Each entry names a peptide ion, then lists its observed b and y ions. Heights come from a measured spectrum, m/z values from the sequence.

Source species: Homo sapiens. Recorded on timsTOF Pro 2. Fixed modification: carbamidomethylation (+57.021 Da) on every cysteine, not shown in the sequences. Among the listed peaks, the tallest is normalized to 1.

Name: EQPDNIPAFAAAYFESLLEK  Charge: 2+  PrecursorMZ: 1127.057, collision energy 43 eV
• (589.3555, 1.00) = y5
• (697.3151, 0.89) = b6
• (470.1881, 0.81) = b4
• (794.3679, 0.75) = b7
• (584.2311, 0.61) = b5
• (1154.5476, 0.60) = b11
• (1099.5670, 0.59) = y9
• (1012.4734, 0.44) = b9
• (1083.5105, 0.43) = b10
• (1556.7996, 0.39) = y14

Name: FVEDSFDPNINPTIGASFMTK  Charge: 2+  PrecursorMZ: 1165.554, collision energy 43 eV
• (1166.5874, 1.00) = y11
• (1164.5208, 0.80) = b10
• (1605.7941, 0.70) = y15
• (613.3014, 0.66) = y5
• (526.2694, 0.59) = y4
• (854.4440, 0.51) = y8
• (1052.5446, 0.50) = y10
• (741.3600, 0.48) = y7
• (840.3410, 0.43) = b7
• (725.3141, 0.40) = b6
• (1490.7672, 0.38) = y14

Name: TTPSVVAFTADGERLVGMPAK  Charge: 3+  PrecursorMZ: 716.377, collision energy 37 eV
• (622.3268, 1.00) = y12^2
• (315.2027, 0.73) = y3
• (924.4879, 0.72) = y18^2
• (973.0142, 0.70) = y19^2
• (746.3848, 0.63) = y14^2
• (831.4376, 0.58) = y16^2
• (446.2432, 0.53) = y4
• (880.9718, 0.51) = y17^2
• (1000.5608, 0.50) = y9
• (1344.6940, 0.46) = y13
• (436.2628, 0.44) = y8^2
• (781.9034, 0.43) = y15^2
• (1172.6093, 0.42) = y11
• (1562.7996, 0.42) = y15
• (529.2948, 0.38) = y10^2
• (358.2122, 0.30) = y7^2
• (871.5182, 0.27) = y8
• (503.2646, 0.23) = y5
• (1057.5823, 0.19) = y10